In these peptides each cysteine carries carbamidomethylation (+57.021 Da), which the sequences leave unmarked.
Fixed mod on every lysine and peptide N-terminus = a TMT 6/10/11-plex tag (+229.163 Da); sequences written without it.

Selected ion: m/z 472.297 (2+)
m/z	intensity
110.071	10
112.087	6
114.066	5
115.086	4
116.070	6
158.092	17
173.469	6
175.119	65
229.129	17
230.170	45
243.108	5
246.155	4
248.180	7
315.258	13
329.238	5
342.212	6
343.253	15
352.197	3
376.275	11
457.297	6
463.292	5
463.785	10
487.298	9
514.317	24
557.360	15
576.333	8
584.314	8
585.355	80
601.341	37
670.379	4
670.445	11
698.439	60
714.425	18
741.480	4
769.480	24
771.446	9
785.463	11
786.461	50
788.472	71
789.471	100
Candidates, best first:
#1 INGALAR	0.99
Backbone bonds with an ion: 6 of 6 | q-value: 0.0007 | From protein: 40S ribosomal protein S25 (CTHT_0015340, G0S1Y9) | Protein's organism: Chaetomium thermophilum | Residues the ladder does not order: none
Annotation: 112.087 [R-NH3 immonium]; 158.092 [y1-NH3]; 175.119 [y1]; 229.129 [y2-NH3]; 230.170 [whole tag]; 243.108 [NGA internal]; 246.155 [y2]; 315.258 [a1]; 342.212 [y3-NH3]; 343.253 [b1]; 457.297 [b2]; 463.292 [prec-H2O++]; 463.785 [prec-NH3++]; 487.298 [y5]; 514.317 [b3]; 557.360 [a4]; 584.314 [y6-NH3]; 585.355 [b4]; 601.341 [y6]; 670.445 [a5]; 698.439 [b5]; 741.480 [a6]; 769.480 [b6]

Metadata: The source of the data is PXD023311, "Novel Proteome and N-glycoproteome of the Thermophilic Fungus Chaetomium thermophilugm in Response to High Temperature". The specimen is from Thermochaetoides thermophila. Sample conditions: strain: CGMCC 3.17990; material: mycelium; medium: CCM medium; time: 3 days growth; temperature: 30, 50 and 55 °C mixed in one TMT set; fraction: 5. Protease for the digest: trypsin. Acquired on Q Exactive Plus with HCD.